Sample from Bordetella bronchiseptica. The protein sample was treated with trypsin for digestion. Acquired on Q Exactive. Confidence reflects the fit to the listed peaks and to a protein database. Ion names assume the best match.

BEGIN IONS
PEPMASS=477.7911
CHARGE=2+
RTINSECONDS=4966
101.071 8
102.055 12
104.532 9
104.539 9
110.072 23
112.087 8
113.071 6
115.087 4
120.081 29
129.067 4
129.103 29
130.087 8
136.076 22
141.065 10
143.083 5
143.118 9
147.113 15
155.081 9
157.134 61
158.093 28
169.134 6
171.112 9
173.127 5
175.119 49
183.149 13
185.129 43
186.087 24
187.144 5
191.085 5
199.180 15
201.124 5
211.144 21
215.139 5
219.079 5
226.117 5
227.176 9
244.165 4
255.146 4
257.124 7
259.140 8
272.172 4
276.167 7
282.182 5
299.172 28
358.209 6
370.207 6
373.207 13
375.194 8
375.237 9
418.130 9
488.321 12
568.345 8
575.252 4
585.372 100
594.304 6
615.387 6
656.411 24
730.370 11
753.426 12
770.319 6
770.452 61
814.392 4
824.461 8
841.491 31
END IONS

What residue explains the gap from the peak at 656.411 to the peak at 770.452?
A residue mass of 114.043, that of asparagine (N), matches the observed gap of 114.041.

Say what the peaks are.
ion	m/z
imm. R-NH3	112.09
a2	157.13
y1-NH3	158.09
internal VT-CO	173.13
y1	175.12
internal PL-CO	183.15
b2	185.13
internal AN	186.09
internal VT	201.12
internal PL	211.14
internal ANA	257.12
y2-NH3	259.14
y2	276.17
internal APL	282.18
b3	299.17
y3-NH3	358.21
b4	370.21
y3	375.24
y4	488.32
y5-NH3	568.35
y5	585.37
y6	656.41
y7-NH3	753.43
y7	770.45
y8-NH3	824.46
y8	841.49

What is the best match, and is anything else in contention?
1. LANAPLVTR, very high

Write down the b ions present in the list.
b2, b3 and b4.

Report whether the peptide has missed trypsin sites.
Missed cleavages: none.

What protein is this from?
RNB-like protein (L490_4218, A0ABR4RIZ3), residues 583 to 591.

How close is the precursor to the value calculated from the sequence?
The computed m/z is 477.7902; the error is therefore +1.9 ppm.